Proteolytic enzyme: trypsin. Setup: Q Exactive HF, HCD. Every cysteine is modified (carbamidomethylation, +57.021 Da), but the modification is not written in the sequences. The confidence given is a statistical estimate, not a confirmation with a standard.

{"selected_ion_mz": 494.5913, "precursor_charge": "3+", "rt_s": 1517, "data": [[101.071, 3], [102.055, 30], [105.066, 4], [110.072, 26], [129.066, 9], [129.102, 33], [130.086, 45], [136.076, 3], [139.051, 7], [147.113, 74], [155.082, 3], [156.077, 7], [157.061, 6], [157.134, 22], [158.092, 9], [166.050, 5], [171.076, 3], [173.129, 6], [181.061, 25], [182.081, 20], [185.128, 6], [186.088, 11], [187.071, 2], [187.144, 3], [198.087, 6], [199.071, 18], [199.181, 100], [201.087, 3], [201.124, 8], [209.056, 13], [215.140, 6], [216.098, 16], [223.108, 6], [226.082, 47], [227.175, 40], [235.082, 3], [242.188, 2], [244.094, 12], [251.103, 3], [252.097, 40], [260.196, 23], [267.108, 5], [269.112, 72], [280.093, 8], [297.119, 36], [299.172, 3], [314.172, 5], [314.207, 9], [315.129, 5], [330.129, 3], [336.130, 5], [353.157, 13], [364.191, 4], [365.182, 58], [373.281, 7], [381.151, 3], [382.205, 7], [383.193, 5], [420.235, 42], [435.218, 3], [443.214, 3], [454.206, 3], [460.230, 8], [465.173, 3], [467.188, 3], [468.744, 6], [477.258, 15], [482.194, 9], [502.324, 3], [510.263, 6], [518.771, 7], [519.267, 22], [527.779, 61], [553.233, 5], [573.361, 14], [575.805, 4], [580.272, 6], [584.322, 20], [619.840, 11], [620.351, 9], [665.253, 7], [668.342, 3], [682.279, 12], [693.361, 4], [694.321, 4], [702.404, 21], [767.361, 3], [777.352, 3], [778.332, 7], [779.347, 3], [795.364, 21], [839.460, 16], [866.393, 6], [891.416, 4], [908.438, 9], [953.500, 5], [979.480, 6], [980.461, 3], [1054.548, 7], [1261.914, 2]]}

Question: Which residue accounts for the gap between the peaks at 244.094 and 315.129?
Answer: Taking the difference yields 71.035, in agreement with alanine (A), residue mass 71.037.

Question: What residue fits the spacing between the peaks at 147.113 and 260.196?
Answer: That is a gap of 113.083, so it matches leucine or isoleucine (L/I) (residue mass 113.084).

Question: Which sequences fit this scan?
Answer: ENAITNHEAELIK - 99%

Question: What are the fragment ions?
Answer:
- 102.06: a1+
- 110.07: H immonium
- 129.10: y1-H2O+
- 130.09: y1-NH3+
- 147.11: y1+
- 157.13: int AI-CO
- 158.09: int NA-CO
- 185.13: int AI
- 186.09: int NA
- 187.14: y3++
- 199.18: int LI-CO
- 201.09: int EA
- 215.14: int IT
- 216.10: a2+
- 226.08: b2-H2O+
- 227.18: int LI
- 242.19: y2-H2O+
- 244.09: b2+
- 260.20: y2+
- 267.11: int HE
- 297.12: b3-H2O+
- 299.17: int NAI
- 314.17: int AEL
- 315.13: b3+
- 330.13: int EAE
- 353.16: int TNH
- 373.28: y3+
- 381.15: int NHE
- 420.24: y7++
- 443.21: int EAEL
- 467.19: int HEAE
- 468.74: y8-NH3++
- 477.26: y8++
- 502.32: y4+
- 518.77: y9-H2O++
- 519.27: y9-NH3++
- 527.78: y9++
- 573.36: y5+
- 575.81: y10-NH3++
- 584.32: y10++
- 619.84: y11++
- 702.40: y6+
- 839.46: y7+
- 953.50: y8+
- 1054.55: y9+

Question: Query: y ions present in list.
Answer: y1, y2, y3, y4, y5, y6, y7, y8, y9, y10 and y11.

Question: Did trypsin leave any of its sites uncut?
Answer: No missed cleavages.

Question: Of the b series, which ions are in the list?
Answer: b2 and b3.

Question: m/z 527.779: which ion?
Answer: m/z 527.779 is identified as y9++, representing the last 9 residues (TNHEAELIK), charge 2+.